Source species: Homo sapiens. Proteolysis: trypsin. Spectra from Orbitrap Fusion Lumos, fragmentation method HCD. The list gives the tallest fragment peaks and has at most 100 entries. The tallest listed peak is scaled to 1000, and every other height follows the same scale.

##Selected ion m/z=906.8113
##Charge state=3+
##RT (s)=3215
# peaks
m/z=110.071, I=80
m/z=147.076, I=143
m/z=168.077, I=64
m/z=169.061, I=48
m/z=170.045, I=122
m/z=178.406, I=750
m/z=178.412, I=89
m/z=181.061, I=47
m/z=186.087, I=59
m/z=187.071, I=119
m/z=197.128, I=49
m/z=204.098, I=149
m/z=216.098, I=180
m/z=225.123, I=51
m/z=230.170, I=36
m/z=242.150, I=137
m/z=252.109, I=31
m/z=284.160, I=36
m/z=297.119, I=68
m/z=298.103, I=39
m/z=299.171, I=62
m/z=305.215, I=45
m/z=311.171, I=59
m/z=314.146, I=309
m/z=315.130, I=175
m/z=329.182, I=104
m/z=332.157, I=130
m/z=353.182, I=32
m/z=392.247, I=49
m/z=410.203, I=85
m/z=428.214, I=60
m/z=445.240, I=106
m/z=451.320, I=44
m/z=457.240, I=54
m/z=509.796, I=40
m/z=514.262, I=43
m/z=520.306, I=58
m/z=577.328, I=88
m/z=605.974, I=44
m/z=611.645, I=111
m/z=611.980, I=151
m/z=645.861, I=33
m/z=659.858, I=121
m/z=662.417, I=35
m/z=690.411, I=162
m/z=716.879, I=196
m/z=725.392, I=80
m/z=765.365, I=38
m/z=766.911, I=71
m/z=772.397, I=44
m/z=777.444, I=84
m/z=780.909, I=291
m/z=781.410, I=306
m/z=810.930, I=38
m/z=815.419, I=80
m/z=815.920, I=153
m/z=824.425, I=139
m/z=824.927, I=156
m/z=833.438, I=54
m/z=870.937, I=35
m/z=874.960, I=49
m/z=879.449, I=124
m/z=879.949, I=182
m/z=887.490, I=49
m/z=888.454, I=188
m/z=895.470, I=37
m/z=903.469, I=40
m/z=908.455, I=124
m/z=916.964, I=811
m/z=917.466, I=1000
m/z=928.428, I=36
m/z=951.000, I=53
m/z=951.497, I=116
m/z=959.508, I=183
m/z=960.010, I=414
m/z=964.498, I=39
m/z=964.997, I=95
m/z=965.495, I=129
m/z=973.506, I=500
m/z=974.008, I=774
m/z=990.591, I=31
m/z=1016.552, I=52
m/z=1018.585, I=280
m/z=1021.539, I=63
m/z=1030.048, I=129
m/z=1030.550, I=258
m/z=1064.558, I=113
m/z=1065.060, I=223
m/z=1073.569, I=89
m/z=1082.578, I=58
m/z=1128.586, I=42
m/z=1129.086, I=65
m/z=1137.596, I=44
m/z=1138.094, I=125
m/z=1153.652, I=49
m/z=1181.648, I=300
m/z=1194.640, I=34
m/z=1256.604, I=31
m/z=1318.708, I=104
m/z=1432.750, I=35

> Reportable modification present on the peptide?
Yes. What should be reported: a TMTpro tag on the N-terminus.

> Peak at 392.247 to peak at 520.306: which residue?
With a residue mass of 128.059, glutamine (Q) matches the gap of 128.059.

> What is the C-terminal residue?
Glutamine, Q.

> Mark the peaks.
110.071 immonium H, 147.076 y1, 186.087 y2-18, 187.071 y2-17, 204.098 y2, 216.098 int SQ, 242.150 int QL, 252.109 int HN, 299.171 int QGL, 305.215 cleaved tag, 311.171 int LSQ-18, 314.146 y3-18, 315.130 y3-17, 329.182 int LSQ, 332.157 y3, 392.247 b1, 428.214 y4-17, 445.240 y4, 457.240 int SQLQ, 520.306 b2, 577.328 b3, 659.858 b9^2, 662.417 a4, 690.411 b4, 716.879 b10^2, 772.397 b11-17^2, 777.444 b5, 780.909 b11^2, 781.410 b11^2+i, 815.419 b12-18^2, 815.920 b12-18^2+i, 824.425 b12^2, 824.927 b12^2+i, 879.449 b13-18^2, 879.949 b13-17^2, 887.490 b6-18, 888.454 b13^2, 908.455 b14-17^2, 916.964 b14^2, 917.466 b14^2+i, 964.498 b15-18^2, 964.997 b15-17^2, 965.495 b15-17^2+i, 973.506 b15^2, 974.008 b15^2+i, 990.591 a7, 1018.585 b7, 1021.539 b16-17^2, 1030.048 b16^2, 1030.550 b16^2+i, 1064.558 b17-18^2, 1065.060 b17-17^2, 1073.569 b17^2, 1128.586 b18-18^2, 1129.086 b18-17^2, 1137.596 b18^2, 1153.652 a8, 1181.648 b8, 1318.708 b9, 1432.750 b10

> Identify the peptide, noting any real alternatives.
(+304.21)-SQGLSQLYHNQSQGLLSQLQGQ
Est. probability: 99%
Close rivals: nothing close

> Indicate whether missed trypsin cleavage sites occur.
Zero missed sites.

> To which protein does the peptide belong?
Eukaryotic translation initiation factor 4 gamma 2 (EIF4G2, P78344), residues 432 to 453.

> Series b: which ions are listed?
b1, b2, b3, b4, b5, b7, b8, b9, b10, b11, b12, b13, b14, b15, b16, b17 and b18.

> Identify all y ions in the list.
y1, y2, y3 and y4.